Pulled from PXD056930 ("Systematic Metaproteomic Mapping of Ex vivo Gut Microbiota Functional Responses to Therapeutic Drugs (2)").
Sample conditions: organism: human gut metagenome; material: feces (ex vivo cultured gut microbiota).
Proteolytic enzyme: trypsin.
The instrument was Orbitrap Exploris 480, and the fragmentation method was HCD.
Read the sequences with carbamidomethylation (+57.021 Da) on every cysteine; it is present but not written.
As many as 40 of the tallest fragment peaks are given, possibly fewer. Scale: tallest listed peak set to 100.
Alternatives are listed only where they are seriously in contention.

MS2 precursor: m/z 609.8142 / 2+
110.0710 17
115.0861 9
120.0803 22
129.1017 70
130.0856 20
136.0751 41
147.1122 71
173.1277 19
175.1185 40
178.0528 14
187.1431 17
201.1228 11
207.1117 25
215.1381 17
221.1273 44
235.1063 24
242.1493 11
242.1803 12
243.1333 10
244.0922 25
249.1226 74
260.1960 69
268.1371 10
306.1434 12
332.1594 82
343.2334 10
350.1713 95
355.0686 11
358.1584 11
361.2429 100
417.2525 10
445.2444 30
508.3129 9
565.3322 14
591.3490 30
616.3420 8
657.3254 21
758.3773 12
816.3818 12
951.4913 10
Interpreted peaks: 136.0751 (Imm-Y) | 175.1185 (y1) | 268.1371 (b2) | 616.3420 (y5) | 951.4913 (y8)
Best candidate: [-17.0265]-QRATYNVVER (confidence 90%)
PTMs: cyclisation to pyroglutamate on the N-terminus | Bonds covered: 3 of 9 | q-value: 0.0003 | Measured neutral mass: 1217.614 Da